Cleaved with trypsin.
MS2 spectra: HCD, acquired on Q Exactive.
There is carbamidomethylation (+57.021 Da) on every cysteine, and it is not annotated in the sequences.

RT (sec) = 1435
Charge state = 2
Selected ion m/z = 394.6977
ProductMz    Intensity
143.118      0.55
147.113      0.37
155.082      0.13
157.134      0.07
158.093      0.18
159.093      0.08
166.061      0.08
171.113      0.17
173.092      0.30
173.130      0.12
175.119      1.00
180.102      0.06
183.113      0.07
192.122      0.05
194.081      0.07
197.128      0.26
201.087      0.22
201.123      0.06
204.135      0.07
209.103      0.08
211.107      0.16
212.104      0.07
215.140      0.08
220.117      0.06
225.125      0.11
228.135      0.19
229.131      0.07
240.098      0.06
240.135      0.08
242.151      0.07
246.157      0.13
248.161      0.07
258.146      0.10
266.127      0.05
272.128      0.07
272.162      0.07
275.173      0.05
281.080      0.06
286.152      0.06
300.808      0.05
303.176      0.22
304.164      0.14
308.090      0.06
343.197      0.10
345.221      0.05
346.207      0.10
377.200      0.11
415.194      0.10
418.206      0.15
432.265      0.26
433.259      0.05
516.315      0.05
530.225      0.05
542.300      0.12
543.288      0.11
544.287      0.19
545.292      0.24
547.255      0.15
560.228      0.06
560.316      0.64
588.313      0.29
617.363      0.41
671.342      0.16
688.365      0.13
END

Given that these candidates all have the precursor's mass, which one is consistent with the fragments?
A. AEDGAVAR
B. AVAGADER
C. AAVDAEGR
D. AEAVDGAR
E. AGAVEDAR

D - AEAVDGAR.

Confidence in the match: 0.99
Marked peaks:
158.093: y_1-NH3
173.092: a_2
175.119: y_1
201.087: b_2
229.131: y_2-NH3
246.157: y_2
272.128: b_3
286.152: y_3-NH3
303.176: y_3
418.206: y_4
588.313: y_6